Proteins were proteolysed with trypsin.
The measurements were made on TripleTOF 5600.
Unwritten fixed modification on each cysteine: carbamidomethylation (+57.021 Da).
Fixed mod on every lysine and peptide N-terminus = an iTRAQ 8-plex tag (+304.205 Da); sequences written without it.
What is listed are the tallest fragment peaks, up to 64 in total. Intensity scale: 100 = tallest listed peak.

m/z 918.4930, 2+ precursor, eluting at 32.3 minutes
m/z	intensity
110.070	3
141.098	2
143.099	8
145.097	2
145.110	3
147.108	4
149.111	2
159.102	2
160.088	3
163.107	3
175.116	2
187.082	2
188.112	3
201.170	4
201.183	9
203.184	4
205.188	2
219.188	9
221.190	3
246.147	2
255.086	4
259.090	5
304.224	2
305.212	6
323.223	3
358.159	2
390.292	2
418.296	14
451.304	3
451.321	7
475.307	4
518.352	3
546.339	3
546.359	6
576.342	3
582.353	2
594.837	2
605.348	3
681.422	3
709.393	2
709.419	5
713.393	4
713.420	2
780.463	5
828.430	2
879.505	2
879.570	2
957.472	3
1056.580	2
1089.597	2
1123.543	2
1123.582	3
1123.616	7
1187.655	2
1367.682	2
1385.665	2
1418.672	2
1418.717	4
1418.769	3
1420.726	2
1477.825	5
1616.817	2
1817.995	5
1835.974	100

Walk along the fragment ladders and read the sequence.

Converting the precursor at m/z 918.4930 (2+) to neutral mass gives 1834.971 Da.

y-ion ladder, read starting at the C-terminus, from H2O plus a proton (19.018):
y1 451.321: +432.303 = K(+304.21)
y2 582.353: +131.032 = M
y3 713.393: +131.040 = M
y4 828.430: +115.037 = D
y5 957.472: +129.042 = E
y(n) 1418.717: +461.245 = a gap (residues unknown)
End of the y ladder to MH+: 417.26 = L/I with the terminal +304.21

b ladder from the N-terminus, baseline proton = 1.007:
b1 418.296: +417.289 = L/I with the terminal +304.21
b(n) 546.359: +128.063 = a gap that could be Q, or A + G
b(n) 709.419: +163.060 = Y
b(n) 780.463: +71.044 = A
b(n) 1123.582: +343.119 = a gap (residues unknown)
b(n) 1385.665: +262.083 = a gap that could be D + F, or M + M
Difference between MH+ less water and the last b ion: 432.30 = K(+304.21)

Given the precursor mass, the b ion at 780.463 and the y ion at 957.472 break bonds that are 99.05 apart: V

That gives L[gap 128.063]YAVEDMMK; these steps do not settle the rest. Leu and Ile weigh the same, so both are written L.

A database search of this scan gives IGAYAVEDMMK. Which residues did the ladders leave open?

The gap of 128.063 is GA, calculated 128.059.
Peptide mass: 1834.978 Da (calculated).

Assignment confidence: 99%
Marked peaks:
451.321 y1
582.353 y2
713.393 y3
828.430 y4
957.472 y5
1418.717 y10
418.296 b1
546.359 b3
709.419 b4
780.463 b5
1123.582 b8
1385.665 b10
1367.682 b10-H2O
518.352 a3
681.422 a4
305.212 cleaved tag